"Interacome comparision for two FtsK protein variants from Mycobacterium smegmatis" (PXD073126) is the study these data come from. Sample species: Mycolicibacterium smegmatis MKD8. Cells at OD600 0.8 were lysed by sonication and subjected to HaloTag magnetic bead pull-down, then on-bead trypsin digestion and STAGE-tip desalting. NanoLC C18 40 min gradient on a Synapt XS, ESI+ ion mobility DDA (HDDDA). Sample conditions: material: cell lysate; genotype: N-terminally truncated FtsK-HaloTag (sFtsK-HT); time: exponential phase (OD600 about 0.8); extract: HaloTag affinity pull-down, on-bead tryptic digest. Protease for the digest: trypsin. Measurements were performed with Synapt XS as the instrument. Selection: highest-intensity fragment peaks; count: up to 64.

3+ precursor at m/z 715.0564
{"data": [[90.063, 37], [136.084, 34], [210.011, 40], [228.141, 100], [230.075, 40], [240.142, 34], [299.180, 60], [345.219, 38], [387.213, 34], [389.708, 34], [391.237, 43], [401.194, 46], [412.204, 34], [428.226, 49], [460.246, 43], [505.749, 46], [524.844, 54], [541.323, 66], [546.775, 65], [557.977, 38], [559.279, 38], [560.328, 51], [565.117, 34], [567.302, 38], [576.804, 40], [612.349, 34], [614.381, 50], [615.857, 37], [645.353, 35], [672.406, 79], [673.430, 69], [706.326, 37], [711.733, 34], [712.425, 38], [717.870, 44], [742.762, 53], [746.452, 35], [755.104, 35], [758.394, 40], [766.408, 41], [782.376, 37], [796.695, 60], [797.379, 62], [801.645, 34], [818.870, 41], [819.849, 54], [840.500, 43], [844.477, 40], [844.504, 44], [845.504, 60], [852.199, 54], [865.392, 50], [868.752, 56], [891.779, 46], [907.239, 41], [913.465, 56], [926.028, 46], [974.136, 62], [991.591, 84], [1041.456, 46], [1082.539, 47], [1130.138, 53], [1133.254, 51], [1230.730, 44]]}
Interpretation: NLAELAVSDPAAFTALVDVAR
Certainty: 90%
Modifications: none
Share of listed intensity explained: 11%
Cleavages seen: 6 of 20
Protein's organism: Mycolicibacterium smegmatis
Neutral mass: 2142.147 Da
Order not shown by the fragments: N1-A6, V7-D9, P10-F13, T14-A15, L16-V17, V19-R21
Assignments:
- 345.219: y3
- 460.246: y4
- 615.857: y12++
- 672.406: y6
- 766.408: y15++
- 844.477: y8
- 913.465: b9